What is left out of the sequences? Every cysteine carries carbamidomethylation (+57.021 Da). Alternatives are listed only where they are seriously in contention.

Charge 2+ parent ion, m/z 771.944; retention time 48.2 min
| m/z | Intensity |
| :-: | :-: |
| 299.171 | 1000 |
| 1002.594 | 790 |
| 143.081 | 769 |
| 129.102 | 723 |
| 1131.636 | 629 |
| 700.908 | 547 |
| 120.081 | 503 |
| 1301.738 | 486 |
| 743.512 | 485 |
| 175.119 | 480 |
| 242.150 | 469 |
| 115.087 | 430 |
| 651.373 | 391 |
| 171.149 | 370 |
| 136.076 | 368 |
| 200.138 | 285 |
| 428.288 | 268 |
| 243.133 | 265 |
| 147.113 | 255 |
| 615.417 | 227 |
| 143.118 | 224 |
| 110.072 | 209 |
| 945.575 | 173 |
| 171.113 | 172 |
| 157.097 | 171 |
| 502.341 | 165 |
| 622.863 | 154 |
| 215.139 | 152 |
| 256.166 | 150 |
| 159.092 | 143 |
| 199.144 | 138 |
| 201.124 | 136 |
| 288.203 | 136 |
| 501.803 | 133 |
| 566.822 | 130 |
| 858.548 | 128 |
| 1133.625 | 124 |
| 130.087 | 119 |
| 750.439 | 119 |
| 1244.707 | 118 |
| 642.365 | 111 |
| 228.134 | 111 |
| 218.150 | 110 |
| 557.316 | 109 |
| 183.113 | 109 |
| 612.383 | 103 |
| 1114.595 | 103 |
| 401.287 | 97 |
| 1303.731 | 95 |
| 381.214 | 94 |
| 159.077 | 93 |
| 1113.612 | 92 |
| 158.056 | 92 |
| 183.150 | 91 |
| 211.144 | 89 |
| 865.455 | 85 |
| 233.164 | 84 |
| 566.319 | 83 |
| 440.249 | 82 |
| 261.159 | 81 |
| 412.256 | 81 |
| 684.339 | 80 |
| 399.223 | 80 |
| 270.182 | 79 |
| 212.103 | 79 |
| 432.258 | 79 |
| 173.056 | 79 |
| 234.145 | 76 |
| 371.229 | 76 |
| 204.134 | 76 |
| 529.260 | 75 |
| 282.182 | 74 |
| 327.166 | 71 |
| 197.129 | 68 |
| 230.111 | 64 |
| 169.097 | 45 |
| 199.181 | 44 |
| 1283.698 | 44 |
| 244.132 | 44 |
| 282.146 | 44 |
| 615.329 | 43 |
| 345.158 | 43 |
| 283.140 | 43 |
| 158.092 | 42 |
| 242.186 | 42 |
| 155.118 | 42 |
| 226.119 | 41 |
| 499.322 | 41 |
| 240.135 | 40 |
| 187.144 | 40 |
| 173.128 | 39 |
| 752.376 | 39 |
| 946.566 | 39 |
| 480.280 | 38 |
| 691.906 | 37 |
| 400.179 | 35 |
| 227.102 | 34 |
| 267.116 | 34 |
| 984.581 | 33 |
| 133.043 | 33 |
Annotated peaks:
m/z 115.087: a1
m/z 129.102: internal VG-CO
m/z 143.081: b1
m/z 143.118: internal GL-CO
m/z 157.097: internal VG
m/z 158.092: y1-NH3
m/z 171.113: internal GL
m/z 175.119: y1
m/z 187.144: internal LT-CO
m/z 197.129: internal LT-H2O
m/z 215.139: internal LT
m/z 242.150: b2
m/z 242.186: internal KL
m/z 243.133: internal LE
m/z 270.182: internal VGL
m/z 288.203: y2
m/z 299.171: b3
m/z 399.223: internal VGLE
m/z 401.287: y3
m/z 412.256: b4
m/z 501.803: y9^2
m/z 557.316: y10-H2O^2
m/z 566.319: y10^2
m/z 615.417: y5
m/z 622.863: y11^2
m/z 642.365: y12-H2O^2
m/z 651.373: y12^2
m/z 691.906: y13-H2O^2
m/z 700.908: y13^2
m/z 743.512: y6
m/z 858.548: y7
m/z 945.575: y8
m/z 984.581: y9-H2O
m/z 1002.594: y9
m/z 1131.636: y10
m/z 1301.738: y12
Sequences that fit:
  [Carbamyl]-VVGLEGSDKLTILR | 0.99
Modified residues: carbamylation on the N-terminus; Elemental formula: C67H119N19O22; Protein match: Ficolin-1 (FCN1, O00602); Measured neutral mass: 1541.873 Da

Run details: Organism of origin: Homo sapiens. Experimental condition: material: lung tissue; clinical group: lung squamous cell carcinoma tumor; method: label-free LC-MS/MS, Q Exactive, basic reversed-phase fractionation; fraction: bRPLC fraction 02. Enzyme used for proteolysis: trypsin. Tandem mass spectra were obtained by HCD.